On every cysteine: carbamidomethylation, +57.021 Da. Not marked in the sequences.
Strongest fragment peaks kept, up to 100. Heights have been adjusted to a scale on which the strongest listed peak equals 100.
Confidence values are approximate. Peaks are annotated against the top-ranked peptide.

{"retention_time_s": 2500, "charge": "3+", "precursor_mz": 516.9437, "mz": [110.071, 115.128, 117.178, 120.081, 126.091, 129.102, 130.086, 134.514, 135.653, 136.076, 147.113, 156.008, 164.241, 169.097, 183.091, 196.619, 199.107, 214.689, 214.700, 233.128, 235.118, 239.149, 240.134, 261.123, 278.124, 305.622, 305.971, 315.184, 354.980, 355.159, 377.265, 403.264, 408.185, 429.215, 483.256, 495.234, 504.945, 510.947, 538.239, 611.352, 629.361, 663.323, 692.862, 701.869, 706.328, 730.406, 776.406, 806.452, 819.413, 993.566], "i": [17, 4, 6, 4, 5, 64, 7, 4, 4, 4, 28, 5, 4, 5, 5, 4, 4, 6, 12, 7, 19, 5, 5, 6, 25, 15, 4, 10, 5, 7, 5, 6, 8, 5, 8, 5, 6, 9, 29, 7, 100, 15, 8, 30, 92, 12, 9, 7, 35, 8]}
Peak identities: y1 at 147.113, y3 at 403.264, y5 at 629.361, y5 2+ at 315.184, y6 at 730.406, b2 at 278.124, b4 at 538.239, b6 at 706.328, b7 at 819.413, y1-H2O at 129.102, y1-NH3 at 130.086, y5-H2O at 611.352, y9-H2O at 993.566, int. PA at 169.097, int. TP at 199.107, int. PY-CO at 233.128, int. HP at 235.118, int. PY at 261.123, int. PEQ at 355.159, int. PYPA at 429.215, int. PEQK at 483.256, int. HPYP at 495.234, imm H at 110.071, imm Y at 136.076
Matches:
#1 [+43.0058]-PHPYPALTPEQKK (0.90)
Modifications: carbamylation on the N-terminus | Molecular formula: C71H109N19O20 | Monoisotopic mass: 1547.8096 Da | Cleavages seen: 7 of 12 | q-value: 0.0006 | Source protein: Fructose-bisphosphate aldolase A (Aldoa, P05064) | Taxon: Mus musculus | Precursor neutral mass: 1547.809 Da

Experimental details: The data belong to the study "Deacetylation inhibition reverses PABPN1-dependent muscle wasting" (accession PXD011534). The sample analysed here came from Mus musculus. Sample details: genotype: PABPN1 knockdown (shRNA); extract: acetyl-lysine peptide enrichment. The digesting enzyme was trypsin. The instrument was Q Exactive.